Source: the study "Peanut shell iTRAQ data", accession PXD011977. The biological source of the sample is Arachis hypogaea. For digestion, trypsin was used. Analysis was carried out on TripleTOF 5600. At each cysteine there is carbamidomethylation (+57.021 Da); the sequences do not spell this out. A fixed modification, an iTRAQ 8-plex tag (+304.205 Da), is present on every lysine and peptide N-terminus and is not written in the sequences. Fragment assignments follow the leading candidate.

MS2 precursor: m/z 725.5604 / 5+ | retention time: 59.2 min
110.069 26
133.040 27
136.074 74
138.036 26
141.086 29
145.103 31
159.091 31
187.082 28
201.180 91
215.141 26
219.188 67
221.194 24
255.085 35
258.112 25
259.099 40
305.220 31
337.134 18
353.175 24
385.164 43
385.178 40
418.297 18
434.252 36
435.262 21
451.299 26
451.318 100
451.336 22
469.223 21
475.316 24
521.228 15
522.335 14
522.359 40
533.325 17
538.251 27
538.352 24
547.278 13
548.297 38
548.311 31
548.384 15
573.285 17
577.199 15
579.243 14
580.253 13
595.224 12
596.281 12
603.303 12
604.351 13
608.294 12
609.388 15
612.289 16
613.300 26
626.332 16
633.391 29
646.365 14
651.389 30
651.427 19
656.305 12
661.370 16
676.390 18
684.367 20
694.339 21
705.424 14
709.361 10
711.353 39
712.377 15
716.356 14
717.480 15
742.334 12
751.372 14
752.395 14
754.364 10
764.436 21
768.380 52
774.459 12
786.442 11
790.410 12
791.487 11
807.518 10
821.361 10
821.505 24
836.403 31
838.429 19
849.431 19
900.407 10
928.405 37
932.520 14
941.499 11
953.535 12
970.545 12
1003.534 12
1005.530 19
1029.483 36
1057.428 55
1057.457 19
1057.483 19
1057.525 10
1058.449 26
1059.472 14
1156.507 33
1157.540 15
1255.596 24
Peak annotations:
Y immonium: 136.074
b1: 434.252
y1: 451.318
y2: 522.359
b2: 548.297
y3-H2O: 633.391
y3: 651.389
b3-NH3: 694.339
b3: 711.353
b4: 768.380
y5: 821.505
b5: 928.405
y6-H2O: 932.520
b6: 1057.457
b7: 1156.507
b8: 1255.596
Hits:
* ENYGCEVVCFTADVGQGLQELEGLEAK (90%)
Modifications: only the fixed ones; Elemental formula: C142[13C]14H247N39[15N]2O53S2; Error: -2.4 ppm; Share of listed intensity explained: 26%; Cleavages seen: 12 of 26; Precursor neutral mass: 3622.766 Da